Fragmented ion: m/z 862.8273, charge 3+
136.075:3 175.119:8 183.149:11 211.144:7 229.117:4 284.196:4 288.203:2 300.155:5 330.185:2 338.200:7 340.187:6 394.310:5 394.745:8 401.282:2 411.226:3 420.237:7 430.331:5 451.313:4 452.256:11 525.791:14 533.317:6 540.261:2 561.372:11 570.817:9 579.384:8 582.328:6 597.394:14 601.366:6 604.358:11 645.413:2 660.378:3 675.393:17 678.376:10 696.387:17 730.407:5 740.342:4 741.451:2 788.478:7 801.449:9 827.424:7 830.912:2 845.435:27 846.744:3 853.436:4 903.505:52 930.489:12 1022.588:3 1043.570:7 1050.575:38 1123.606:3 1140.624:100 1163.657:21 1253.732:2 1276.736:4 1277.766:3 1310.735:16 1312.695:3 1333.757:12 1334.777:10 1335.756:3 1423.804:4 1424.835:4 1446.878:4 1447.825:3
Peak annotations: y(1) = 175.119, int(IP-CO) = 183.149, int(IP) = 211.144, int(LD) = 229.117, int(LLG) = 284.196, y(2) = 288.203, int(ALD) = 300.155, int(PLE) = 340.187, y(3) = 401.282, b(1) = 420.237, b(2) = 533.317, int(PLEAE) = 540.261, y(10) 2+ = 570.817, y(5) = 601.366, b(3) = 604.358, b(4) = 675.393, y(6) = 730.407, b(5) = 788.478, y(7) = 801.449, b(6) = 903.505, y(8) = 930.489, y(9) = 1043.570, b(7) = 1050.575, y(10)-NH3 = 1123.606, y(10) = 1140.624, b(8) = 1163.657, y(11) = 1253.732, b(9) = 1276.736, y(12) = 1310.735, b(10) = 1333.757, y(13) = 1423.804
Best hit: (+304.21)-DIAALDFLLGIPLEAEAEIIR
ID confidence: secure, 99%
Modified residues: an iTRAQ 8-plex tag on the N-terminus
Molecular formula: C112[13C]7H196N27[15N]O35
Backbone bonds with an ion: 19 of 20
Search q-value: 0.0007
Protein: Cyclin N-terminal domain-containing protein (PTTT1_LOCUS16951, A0A8J9X5K5)
Neutral mass: 2585.460 Da
Residues whose order the peaks leave open: A17-E18

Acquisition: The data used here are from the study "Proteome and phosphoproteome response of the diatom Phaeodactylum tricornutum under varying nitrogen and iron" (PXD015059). The sample comes from Phaeodactylum tricornutum. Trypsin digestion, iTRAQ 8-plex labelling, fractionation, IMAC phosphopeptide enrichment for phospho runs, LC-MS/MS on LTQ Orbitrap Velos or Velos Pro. Sample conditions: material: cells. Digestion protease: trypsin. MS used: LTQ Orbitrap Velos.